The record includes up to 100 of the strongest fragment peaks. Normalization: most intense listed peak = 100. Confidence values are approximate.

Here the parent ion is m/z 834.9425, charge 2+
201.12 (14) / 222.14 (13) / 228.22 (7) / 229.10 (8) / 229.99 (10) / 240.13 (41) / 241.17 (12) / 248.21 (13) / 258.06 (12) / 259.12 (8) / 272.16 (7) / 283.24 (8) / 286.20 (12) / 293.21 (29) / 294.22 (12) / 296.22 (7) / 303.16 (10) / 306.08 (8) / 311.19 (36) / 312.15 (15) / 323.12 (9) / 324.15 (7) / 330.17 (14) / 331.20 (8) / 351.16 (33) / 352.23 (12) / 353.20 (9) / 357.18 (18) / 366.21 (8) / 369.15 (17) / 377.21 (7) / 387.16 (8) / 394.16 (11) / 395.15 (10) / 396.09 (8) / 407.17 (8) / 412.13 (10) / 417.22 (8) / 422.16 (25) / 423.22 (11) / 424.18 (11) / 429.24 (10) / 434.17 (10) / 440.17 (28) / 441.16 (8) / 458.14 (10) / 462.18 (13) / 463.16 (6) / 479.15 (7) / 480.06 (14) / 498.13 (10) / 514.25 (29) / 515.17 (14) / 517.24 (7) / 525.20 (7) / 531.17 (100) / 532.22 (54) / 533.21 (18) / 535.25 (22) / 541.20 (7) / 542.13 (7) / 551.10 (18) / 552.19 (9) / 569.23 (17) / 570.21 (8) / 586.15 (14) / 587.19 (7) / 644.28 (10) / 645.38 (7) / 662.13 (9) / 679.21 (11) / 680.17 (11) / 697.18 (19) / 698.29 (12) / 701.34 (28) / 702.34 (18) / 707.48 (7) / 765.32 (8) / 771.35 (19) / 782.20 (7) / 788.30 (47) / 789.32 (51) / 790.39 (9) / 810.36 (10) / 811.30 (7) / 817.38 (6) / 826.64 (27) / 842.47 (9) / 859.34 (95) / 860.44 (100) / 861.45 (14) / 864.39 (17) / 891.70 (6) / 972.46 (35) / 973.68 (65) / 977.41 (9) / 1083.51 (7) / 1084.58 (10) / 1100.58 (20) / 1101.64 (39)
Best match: [Gln->pyro-Glu]-QKAEEQIASGIPMKR
Confidence in the match: 0.99
Mods: cyclisation to pyroglutamate on the N-terminus
Formula: C71H121N21O23S
Error: +2.4 ppm
Explained intensity: 40%
Bonds covered: 12 of 14
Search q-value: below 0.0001
Source protein: NADPH-dependent reductase BacG (bacG, P39644)
Residues the ladder does not order: Q1-K2, K14-R15
Identified fragments:
222.14: b2-H2O
240.13: b2
283.24: a3
293.21: b3-H2O
303.16: y2
311.19: b3
412.13: a4
417.22: y3-NH3
422.16: b4-H2O
434.17: y3
440.17: b4
441.16: b4 iso1
514.25: y4-NH3
531.17: y4
541.20: a5
569.23: b5
570.21: b5 iso1
644.28: y5
679.21: b6-H2O
680.17: b6-NH3
697.18: b6
701.34: y6
788.30: y7
810.36: b7
859.34: y8
864.39: b8-NH3
972.46: y9
1083.51: y10-NH3
1100.58: y10

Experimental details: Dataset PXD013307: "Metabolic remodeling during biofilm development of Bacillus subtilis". Origin (species): Bacillus subtilis subsp. subtilis NCIB 3610 = ATCC 6051 = DSM 10. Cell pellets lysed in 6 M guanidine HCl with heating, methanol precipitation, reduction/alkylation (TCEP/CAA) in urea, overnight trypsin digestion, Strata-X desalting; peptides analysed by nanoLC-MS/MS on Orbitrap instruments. Recorded for this sample: strain: NCIB 3610; material: pellicle biofilm cells; time: 28 h. For digestion, trypsin was used. Fragmentation: HCD. Fragment m/z values are accurate only to about 0.5.